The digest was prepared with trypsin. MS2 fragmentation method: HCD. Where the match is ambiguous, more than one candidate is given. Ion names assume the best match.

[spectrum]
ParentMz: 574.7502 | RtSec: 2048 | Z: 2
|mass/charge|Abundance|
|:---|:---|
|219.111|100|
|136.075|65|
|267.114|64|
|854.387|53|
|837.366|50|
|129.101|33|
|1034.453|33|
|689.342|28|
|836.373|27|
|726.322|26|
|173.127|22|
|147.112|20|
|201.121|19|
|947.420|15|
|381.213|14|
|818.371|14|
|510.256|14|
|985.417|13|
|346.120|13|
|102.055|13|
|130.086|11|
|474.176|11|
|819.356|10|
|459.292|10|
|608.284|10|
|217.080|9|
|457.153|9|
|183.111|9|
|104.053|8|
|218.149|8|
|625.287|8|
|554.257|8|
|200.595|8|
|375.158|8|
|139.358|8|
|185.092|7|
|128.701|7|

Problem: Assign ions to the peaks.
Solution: 147.112 y1 | 218.149 y2 | 381.213 y3 | 510.256 y4 | 625.287 y5 | 726.322 y6 | 854.387 y7 | 985.417 y8 | 129.101 y1-H2O | 130.086 y1-NH3 | 201.121 y2-NH3 | 836.373 y7-H2O | 837.366 y7-NH3 | 267.114 a2 | 217.080 int. TD | 346.120 int. TDE | 102.055 E immonium | 104.053 M immonium | 136.075 Y immonium

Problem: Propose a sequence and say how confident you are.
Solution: {"YMQTDEYAK": "99%"}

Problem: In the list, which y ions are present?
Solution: y1, y2, y3, y4, y5, y6, y7 and y8.

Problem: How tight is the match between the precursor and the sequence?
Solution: Using the theoretical m/z of 574.7501, one obtains an error of +0.2 ppm.